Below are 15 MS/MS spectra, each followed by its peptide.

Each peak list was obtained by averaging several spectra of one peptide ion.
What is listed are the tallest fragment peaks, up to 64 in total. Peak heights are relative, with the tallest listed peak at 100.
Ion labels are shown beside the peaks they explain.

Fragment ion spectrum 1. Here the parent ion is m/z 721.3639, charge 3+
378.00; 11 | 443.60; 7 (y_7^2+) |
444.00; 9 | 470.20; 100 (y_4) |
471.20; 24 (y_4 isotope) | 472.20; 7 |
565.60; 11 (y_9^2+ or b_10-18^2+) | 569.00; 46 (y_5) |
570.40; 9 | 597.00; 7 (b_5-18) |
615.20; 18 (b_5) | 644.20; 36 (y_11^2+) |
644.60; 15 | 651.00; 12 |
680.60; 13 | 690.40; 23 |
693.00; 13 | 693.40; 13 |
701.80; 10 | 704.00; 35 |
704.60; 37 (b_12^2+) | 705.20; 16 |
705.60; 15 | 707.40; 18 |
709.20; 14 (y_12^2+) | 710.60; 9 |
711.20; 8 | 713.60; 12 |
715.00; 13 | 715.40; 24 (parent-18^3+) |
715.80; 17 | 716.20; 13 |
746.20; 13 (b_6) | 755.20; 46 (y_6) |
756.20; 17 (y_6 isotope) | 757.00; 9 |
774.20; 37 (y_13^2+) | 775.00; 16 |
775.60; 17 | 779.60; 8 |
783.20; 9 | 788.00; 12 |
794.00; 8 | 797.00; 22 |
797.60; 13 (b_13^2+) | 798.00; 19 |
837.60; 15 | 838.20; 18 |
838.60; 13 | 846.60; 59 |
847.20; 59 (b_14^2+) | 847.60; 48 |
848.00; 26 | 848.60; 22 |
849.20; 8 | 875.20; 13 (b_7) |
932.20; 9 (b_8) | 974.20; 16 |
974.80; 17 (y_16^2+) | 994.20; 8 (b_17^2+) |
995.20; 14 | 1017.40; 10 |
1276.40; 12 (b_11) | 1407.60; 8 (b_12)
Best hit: TLWTIMEGTDQMWVPVVR, 99%

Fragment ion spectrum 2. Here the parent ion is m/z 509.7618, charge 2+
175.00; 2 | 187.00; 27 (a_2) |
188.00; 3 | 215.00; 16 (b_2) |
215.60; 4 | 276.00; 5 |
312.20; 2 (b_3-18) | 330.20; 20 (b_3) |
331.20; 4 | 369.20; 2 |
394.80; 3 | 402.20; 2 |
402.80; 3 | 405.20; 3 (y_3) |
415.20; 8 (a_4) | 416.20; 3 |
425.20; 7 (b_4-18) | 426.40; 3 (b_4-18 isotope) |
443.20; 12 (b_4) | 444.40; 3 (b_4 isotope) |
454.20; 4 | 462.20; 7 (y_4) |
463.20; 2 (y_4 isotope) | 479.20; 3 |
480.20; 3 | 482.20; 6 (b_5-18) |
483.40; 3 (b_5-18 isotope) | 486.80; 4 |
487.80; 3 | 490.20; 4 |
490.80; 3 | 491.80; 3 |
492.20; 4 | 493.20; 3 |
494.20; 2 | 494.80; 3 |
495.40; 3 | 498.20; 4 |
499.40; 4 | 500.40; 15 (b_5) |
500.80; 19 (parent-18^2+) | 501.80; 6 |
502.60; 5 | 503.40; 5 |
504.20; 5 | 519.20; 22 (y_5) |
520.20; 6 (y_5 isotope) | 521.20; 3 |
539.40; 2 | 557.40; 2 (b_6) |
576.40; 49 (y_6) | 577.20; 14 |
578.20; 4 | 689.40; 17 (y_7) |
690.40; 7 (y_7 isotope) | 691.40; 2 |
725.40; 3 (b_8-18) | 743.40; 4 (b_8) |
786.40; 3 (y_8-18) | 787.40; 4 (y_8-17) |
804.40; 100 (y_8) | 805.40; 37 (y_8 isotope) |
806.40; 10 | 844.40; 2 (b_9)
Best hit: TIDLGGGETR, 99%

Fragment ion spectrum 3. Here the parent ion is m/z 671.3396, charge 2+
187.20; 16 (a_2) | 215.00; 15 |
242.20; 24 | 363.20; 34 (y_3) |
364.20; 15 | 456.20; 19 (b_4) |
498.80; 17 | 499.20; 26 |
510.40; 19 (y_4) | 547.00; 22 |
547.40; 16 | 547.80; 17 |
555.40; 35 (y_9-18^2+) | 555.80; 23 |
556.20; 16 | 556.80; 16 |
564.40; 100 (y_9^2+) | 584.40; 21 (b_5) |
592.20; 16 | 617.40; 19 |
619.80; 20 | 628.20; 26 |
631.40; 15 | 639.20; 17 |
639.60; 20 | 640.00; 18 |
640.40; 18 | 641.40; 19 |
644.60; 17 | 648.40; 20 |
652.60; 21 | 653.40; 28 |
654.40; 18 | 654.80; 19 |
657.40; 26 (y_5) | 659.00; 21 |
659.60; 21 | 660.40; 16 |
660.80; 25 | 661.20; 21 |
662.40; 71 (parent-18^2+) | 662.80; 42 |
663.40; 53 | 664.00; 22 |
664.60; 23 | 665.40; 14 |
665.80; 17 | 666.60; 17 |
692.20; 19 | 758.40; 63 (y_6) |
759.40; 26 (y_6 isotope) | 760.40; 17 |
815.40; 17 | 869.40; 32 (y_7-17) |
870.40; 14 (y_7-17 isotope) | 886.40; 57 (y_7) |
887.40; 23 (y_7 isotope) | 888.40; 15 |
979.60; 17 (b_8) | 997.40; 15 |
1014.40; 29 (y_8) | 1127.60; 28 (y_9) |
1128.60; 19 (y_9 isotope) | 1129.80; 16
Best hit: TILQQTFM[+15.9949]SEK, 99%

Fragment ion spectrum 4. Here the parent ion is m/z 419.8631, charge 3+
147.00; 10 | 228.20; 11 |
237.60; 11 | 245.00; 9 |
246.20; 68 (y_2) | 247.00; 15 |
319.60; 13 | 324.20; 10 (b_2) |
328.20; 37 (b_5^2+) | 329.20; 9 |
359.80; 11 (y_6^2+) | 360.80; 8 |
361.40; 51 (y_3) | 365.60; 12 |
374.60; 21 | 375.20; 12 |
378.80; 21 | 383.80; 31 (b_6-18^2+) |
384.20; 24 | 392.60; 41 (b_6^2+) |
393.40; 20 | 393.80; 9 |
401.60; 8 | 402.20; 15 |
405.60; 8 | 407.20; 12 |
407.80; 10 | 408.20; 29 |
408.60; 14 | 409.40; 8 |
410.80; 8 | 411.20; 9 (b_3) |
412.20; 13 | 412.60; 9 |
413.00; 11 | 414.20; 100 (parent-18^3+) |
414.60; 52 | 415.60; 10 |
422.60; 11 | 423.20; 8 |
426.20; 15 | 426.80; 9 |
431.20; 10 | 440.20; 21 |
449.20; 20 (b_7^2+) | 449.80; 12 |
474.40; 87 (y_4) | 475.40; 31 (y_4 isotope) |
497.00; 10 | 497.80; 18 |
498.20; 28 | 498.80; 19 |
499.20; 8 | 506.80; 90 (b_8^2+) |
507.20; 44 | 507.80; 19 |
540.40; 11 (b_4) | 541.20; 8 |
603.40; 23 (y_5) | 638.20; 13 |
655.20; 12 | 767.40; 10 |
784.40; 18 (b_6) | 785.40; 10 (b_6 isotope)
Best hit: WHSEDELDVK, 99%

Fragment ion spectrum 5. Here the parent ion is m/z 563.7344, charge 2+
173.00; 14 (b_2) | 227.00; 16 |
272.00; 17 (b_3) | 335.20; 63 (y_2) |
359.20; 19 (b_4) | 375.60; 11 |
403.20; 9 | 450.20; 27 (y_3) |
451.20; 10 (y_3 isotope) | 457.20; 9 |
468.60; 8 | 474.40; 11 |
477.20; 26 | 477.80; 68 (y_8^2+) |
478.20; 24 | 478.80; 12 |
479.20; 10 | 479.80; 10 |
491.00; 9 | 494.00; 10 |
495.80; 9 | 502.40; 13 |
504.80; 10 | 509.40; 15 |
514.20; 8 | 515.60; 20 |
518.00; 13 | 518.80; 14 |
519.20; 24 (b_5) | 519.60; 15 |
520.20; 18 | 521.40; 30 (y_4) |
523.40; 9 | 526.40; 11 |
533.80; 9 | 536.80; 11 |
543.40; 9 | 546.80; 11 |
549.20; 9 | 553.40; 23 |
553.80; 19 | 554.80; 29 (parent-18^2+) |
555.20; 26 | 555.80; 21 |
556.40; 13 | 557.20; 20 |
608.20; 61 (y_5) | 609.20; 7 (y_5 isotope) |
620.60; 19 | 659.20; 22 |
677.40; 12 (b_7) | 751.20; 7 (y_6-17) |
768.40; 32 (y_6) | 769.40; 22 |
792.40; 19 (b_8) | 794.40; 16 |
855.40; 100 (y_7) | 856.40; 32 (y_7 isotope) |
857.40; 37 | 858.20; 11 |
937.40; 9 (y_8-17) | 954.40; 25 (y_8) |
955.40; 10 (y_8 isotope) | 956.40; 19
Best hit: TAVSC[+57.0215]SADC[+57.0215]R, 99%

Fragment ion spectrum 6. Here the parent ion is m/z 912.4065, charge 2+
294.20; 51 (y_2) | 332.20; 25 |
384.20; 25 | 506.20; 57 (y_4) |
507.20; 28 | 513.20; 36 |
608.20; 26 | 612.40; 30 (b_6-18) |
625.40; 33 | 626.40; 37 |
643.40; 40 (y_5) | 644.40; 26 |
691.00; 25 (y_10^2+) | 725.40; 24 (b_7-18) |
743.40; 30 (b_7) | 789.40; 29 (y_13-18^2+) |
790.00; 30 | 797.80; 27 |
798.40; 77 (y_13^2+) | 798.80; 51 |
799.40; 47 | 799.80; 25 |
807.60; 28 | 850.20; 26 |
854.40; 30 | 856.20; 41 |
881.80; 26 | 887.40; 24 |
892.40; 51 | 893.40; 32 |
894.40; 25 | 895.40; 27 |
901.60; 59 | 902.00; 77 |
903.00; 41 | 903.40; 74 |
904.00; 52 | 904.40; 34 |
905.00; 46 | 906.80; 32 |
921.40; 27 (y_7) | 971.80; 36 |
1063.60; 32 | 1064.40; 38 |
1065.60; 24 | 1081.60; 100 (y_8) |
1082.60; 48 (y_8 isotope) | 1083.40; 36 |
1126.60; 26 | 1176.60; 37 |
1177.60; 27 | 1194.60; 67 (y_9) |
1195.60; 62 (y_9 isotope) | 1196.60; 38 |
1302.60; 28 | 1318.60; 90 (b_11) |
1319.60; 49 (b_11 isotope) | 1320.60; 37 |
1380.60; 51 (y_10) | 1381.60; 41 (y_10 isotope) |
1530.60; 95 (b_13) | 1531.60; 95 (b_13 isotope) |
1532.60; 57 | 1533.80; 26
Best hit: VESGAWIC[+57.0215]YDHPDFK, 99%

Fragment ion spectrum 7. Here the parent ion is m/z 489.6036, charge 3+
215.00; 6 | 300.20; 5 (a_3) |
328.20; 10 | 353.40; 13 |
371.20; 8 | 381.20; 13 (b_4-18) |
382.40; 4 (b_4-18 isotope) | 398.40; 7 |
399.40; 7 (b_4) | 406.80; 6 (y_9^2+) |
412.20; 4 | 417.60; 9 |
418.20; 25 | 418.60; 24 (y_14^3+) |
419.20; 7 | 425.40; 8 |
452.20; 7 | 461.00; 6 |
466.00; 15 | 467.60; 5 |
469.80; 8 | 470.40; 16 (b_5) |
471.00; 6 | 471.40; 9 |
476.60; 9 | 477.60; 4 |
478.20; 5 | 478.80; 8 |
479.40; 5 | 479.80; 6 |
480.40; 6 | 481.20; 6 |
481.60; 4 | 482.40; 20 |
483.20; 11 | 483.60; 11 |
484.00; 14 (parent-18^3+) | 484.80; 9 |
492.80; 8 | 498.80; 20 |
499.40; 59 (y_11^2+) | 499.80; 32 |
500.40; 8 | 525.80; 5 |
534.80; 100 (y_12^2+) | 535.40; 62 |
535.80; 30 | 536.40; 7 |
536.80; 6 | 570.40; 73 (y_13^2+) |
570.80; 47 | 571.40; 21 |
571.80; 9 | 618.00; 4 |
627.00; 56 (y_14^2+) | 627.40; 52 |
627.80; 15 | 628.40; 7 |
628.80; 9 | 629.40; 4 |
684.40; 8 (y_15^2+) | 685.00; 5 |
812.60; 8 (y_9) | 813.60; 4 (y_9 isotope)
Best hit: VDLAAGKPSGPAGAQK, 98%

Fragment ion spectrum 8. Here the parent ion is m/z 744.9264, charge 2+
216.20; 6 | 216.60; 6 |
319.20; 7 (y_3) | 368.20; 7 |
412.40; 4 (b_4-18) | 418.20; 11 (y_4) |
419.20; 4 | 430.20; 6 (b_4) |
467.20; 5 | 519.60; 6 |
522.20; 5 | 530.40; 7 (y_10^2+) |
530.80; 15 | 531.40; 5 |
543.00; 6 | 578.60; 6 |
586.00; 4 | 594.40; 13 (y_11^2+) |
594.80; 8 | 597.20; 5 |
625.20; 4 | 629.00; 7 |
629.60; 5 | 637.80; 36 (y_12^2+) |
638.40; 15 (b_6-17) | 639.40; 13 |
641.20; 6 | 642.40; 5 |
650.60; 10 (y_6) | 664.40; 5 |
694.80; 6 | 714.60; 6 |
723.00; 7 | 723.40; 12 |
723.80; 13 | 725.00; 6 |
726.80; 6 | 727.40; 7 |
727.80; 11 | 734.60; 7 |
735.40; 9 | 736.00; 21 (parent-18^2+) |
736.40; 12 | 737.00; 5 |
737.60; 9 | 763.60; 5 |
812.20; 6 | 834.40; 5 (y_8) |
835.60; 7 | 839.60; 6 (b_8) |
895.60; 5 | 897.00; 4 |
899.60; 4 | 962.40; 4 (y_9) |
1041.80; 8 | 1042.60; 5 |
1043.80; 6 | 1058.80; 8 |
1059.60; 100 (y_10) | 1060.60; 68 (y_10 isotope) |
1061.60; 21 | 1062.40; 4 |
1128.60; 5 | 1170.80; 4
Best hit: TISKPQALMTVATK, 99%

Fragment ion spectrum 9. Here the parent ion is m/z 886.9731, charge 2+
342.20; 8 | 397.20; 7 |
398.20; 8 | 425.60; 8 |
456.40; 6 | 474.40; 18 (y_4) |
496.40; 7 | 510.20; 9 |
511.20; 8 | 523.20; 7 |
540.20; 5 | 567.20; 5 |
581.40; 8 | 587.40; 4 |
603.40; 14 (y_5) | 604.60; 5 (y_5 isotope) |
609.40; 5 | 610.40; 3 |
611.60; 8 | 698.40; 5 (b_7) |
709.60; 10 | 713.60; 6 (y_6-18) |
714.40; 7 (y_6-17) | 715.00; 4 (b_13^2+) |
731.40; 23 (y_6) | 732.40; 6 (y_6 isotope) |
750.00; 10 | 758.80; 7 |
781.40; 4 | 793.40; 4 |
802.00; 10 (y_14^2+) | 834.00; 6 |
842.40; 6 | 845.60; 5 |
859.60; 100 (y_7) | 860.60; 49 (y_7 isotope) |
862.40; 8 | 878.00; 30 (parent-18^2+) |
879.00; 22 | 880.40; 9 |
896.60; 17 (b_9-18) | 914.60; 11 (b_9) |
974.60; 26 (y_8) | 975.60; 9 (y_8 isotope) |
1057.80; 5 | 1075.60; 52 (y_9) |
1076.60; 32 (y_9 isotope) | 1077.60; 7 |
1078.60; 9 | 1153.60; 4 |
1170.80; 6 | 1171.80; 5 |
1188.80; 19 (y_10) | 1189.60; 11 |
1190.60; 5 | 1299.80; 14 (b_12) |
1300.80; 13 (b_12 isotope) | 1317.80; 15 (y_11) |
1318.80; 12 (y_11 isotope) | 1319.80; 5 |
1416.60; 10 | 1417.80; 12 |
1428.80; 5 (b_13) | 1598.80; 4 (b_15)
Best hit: VASVVELTDKQEEAVR, 99%

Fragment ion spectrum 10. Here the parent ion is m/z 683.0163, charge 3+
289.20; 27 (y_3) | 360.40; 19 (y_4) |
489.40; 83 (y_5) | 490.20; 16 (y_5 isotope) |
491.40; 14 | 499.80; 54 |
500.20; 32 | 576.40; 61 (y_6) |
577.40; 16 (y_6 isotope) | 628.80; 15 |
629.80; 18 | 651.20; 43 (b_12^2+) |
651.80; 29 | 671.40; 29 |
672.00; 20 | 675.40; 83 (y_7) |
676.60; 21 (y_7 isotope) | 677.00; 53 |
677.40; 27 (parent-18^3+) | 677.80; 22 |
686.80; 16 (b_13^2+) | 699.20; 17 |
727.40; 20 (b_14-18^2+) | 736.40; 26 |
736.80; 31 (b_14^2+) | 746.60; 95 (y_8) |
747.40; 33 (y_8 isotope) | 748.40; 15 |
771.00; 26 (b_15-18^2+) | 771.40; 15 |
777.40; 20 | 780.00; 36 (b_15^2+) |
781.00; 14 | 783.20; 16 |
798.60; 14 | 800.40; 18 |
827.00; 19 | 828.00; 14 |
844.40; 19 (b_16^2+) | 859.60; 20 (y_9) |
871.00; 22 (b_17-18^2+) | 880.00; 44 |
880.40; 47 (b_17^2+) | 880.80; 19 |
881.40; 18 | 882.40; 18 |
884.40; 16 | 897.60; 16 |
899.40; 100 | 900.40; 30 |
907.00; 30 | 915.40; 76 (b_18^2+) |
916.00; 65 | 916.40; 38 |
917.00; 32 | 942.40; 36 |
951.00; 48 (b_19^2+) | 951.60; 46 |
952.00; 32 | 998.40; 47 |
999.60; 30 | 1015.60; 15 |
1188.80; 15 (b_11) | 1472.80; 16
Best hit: TTEQGADTVVWLAVSEAAAK, 90%

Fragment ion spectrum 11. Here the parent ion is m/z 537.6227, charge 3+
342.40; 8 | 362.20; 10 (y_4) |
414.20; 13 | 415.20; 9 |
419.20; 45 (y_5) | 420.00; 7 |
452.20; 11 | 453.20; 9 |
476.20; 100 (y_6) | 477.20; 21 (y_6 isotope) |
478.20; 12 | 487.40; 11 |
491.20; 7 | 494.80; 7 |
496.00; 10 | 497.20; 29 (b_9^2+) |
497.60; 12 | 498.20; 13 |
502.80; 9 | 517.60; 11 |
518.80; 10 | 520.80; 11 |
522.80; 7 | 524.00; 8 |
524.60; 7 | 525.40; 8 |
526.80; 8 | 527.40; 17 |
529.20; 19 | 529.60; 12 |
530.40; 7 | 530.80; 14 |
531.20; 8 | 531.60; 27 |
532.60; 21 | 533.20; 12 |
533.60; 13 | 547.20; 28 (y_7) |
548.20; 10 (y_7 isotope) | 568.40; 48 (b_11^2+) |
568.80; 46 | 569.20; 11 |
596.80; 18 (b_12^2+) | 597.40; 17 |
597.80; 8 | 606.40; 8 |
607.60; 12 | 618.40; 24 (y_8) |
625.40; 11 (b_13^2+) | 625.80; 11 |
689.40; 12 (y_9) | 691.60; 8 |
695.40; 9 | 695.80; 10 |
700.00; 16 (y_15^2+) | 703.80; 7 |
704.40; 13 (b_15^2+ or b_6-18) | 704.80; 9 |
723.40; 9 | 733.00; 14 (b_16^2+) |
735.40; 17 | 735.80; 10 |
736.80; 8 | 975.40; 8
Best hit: VIQYFASIAAAGGSAGK, 90%

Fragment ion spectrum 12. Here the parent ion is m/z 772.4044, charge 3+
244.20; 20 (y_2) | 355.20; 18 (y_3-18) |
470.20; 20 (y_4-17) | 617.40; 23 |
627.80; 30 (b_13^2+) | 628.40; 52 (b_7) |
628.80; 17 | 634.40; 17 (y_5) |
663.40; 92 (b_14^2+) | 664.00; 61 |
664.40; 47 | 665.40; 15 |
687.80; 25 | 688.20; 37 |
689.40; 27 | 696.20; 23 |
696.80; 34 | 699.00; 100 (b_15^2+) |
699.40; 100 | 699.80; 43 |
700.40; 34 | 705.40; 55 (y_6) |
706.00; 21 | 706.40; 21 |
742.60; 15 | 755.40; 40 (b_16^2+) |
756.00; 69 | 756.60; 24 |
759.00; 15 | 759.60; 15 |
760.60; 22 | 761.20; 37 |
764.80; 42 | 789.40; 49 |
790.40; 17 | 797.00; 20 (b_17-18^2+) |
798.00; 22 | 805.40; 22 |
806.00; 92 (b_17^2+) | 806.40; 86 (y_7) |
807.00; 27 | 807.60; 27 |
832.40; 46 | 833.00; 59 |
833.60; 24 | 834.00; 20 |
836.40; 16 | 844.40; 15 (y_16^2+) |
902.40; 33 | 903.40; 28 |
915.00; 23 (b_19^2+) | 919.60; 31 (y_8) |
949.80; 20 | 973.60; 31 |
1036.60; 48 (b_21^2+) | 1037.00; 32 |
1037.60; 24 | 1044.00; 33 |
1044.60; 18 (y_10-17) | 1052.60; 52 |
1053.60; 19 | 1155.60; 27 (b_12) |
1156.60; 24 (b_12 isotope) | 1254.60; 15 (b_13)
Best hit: VLMGGGLLEDAVVAAITAM[+15.9949]NEPK, 90%

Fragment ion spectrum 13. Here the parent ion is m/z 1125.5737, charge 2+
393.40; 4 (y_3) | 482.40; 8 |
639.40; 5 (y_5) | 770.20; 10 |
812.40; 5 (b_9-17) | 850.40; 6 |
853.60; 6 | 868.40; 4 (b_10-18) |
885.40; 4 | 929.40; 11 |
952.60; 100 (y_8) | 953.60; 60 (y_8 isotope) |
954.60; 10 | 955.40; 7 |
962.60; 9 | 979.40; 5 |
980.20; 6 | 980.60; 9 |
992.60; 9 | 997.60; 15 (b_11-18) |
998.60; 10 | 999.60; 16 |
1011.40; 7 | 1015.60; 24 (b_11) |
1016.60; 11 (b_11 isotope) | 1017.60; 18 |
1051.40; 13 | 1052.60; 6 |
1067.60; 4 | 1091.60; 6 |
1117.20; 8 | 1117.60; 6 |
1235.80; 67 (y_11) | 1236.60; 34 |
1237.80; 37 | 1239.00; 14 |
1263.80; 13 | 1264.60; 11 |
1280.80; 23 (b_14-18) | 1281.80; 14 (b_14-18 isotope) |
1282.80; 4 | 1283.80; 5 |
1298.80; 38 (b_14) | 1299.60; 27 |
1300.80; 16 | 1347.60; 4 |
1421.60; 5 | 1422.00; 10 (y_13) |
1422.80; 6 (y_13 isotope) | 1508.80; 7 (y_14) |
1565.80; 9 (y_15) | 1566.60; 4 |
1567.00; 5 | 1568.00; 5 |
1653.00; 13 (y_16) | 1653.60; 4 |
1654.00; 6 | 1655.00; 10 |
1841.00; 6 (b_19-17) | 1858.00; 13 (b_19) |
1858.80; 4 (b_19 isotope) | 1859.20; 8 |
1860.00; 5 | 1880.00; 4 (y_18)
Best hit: VSAINISGSGEPSVPSEFVFAR, 90%

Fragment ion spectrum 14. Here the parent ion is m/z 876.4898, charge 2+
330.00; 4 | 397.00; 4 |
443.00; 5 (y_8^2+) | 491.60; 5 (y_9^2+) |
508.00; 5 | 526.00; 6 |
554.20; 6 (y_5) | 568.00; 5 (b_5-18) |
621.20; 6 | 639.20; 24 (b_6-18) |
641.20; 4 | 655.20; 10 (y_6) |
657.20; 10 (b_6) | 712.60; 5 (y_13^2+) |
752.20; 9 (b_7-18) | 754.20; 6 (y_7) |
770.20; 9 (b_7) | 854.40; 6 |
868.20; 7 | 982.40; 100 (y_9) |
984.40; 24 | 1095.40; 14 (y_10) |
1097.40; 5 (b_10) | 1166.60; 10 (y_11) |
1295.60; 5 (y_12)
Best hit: TIIEEAIPMVTGPKPR, 99%

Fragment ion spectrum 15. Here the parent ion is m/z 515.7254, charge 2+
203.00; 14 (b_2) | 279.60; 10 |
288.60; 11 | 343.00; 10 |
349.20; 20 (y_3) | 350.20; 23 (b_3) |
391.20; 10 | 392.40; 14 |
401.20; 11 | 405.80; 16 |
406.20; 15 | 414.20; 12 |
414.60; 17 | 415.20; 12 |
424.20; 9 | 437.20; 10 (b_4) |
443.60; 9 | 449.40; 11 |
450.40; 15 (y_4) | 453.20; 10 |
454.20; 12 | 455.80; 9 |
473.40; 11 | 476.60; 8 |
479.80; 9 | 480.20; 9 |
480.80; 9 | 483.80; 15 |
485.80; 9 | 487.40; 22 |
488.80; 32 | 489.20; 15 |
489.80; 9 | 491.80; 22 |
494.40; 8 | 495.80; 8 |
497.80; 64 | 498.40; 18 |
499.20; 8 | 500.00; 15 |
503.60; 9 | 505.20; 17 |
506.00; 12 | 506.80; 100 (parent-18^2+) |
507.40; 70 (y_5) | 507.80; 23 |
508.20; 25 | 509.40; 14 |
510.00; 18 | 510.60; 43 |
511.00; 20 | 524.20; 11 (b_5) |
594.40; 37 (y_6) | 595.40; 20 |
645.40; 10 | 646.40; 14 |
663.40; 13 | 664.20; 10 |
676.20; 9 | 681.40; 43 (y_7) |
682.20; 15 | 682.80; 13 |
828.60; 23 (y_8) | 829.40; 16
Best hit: SDFSSGTSSR, 99%

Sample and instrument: Sample species: Danio rerio. Fragmentation: CID. Fragment masses are of low resolution, good to about 0.5 m/z.